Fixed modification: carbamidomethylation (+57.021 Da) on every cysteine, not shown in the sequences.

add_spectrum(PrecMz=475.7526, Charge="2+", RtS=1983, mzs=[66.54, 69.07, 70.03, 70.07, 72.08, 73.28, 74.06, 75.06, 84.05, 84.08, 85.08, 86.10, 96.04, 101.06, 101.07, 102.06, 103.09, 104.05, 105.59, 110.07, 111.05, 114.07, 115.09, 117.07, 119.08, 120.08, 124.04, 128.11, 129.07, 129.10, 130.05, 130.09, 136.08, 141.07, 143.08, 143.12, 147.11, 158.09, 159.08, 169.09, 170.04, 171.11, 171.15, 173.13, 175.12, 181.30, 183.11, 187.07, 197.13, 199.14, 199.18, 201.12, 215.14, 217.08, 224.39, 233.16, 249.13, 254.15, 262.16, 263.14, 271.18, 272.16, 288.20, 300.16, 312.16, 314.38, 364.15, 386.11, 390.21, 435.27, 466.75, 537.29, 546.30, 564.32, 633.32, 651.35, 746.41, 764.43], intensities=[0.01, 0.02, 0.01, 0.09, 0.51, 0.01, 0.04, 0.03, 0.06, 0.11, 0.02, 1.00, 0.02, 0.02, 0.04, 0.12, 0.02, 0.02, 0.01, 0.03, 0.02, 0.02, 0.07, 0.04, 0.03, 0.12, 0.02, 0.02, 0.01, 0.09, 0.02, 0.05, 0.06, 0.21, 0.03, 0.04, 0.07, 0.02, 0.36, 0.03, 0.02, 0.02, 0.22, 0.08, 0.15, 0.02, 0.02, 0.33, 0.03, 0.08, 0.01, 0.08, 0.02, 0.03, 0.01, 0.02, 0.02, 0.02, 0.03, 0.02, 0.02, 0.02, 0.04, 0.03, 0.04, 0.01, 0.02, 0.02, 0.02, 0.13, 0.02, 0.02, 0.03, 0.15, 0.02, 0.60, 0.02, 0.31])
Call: GELSEFIR (confidence 99%)
Monoisotopic mass: 949.4869 Da
Bonds covered: 6 of 7
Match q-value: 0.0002
Source protein: ABC transporter, ATP-binding protein (ANACAC_03753, B0MJE1)
Position in protein: 258-265
Taxon: Anaerostipes caccae
Annotation:
E-H2O immonium: 84.05
L/I immonium: 86.10
E immonium: 102.06
F immonium: 120.08
y1-NH3: 158.09
a2: 159.08
int. LS-CO: 173.13
y1: 175.12
int. LS-H2O: 183.11
b2: 187.07
int. LS: 201.12
int. SE: 217.08
y2-NH3: 271.18
a3: 272.16
y2: 288.20
b3: 300.16
int. SEF: 364.15
y3: 435.27
precursor-H2O++: 466.75
y4: 564.32
y5: 651.35
y6: 764.43

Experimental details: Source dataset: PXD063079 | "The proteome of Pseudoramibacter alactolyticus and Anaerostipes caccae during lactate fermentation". Organisms in this study: Anaerostipes caccae and Pseudoramibacter alactolyticus. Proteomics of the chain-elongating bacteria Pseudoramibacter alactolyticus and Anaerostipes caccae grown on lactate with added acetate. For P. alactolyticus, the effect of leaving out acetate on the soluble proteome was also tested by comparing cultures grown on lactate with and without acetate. The sample: material: cells; time: mid-exponential phase. Digestion of the proteins employed trypsin. The fragmentation method was HCD, and the measurements were made on Q Exactive.